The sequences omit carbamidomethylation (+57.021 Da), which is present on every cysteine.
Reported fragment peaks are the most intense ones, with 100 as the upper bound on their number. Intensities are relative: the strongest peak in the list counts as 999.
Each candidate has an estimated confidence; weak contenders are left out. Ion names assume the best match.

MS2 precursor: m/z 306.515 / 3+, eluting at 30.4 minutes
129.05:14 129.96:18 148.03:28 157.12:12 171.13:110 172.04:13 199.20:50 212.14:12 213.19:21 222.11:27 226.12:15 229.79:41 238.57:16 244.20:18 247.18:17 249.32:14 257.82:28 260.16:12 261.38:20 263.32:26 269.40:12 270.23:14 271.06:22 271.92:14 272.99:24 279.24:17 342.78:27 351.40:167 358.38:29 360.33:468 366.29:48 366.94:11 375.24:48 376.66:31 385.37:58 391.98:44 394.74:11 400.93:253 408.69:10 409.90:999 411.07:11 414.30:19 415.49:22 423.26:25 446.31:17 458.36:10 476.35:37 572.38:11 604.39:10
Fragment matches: 148.03: y1 +E; 375.24: y3 +KV; 476.35: y4 +T; 360.33: y6++ +DK; 409.90: y7++ +V; 199.20: b2 +VV; 351.40: y6-H2O++; 400.93: y7-H2O++; 171.13: a2
Likeliest peptide: VVDKTKVE
Reliability: confident
Could also be: -
PTMs: none; Chemical formula: C40H72N10O14; Share of listed intensity explained: 72%; Backbone bonds with an ion: 5 of 7; Protein's organism: Schizosaccharomyces pombe; Order not shown by the fragments: D3-K4, K6-V7

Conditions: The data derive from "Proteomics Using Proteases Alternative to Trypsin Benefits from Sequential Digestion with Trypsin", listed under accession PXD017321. Species: Schizosaccharomyces pombe OY26. Cells lysed in RIPA with protease inhibitors, short in-gel run on 4-12% Bis-Tris gel, reduction/alkylation, in-gel digestion (AspN or GluC, 16 h), C18 StageTip desalting; nanoLC C18 110 min gradient, Orbitrap Elite, top-20 CID in ion trap. Experimental condition: strain: oy26; material: whole cell lysate; extract: in-gel digest with GluC. Protein cleavage by Glu-C. Spectra from LTQ Orbitrap Elite, fragmentation method CID. Fragment tolerance: 0.5 m/z.